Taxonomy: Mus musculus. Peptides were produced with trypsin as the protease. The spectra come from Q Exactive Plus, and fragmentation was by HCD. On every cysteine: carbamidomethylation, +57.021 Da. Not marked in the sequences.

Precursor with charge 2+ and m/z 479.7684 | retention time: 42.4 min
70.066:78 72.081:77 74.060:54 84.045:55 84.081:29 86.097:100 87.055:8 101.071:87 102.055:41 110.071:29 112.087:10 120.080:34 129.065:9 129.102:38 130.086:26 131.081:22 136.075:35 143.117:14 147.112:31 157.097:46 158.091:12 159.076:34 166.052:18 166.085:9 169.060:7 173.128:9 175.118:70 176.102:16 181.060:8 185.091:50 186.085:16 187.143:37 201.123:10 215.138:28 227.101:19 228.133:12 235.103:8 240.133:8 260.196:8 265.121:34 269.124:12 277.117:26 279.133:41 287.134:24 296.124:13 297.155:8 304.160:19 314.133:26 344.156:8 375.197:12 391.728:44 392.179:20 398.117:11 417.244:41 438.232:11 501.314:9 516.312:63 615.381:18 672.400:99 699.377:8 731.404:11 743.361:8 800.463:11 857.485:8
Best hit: TGQGVVLER
Estimated probability: 99%
Next best: none found
Mods: none
Chemical formula: C40H71N13O14
Share of listed intensity explained: 57%
Cleavages seen: 8 of 8
From protein: NADH dehydrogenase [ubiquinone] 1 alpha subcomplex subunit 10, mitochondrial (Ndufa10, Q99LC3)
Residues: 153-161
Precursor neutral mass: 957.522 Da
Specificity: one end was not made by the enzyme
Residues the ladder does not order: none
Assigned peaks:
Imm-L/I	86.097
y6	672.400
Imm-Q	101.071
Imm-V	72.081
y1	175.118
y4	516.312
Imm-E-H2O	84.045
a1	74.060
internal GV	157.097
y7-H2O 2+	391.728
Imm-E	102.055
y3	417.244
internal GV-CO	129.102
b2	159.076
b3	287.134
a2	131.081
y2	304.160
y5	615.381
internal GQ	186.085
b3-H2O	269.124
y1-NH3	158.091
y7	800.463
Imm-R-NH3	112.087
y8	857.485
b4	344.156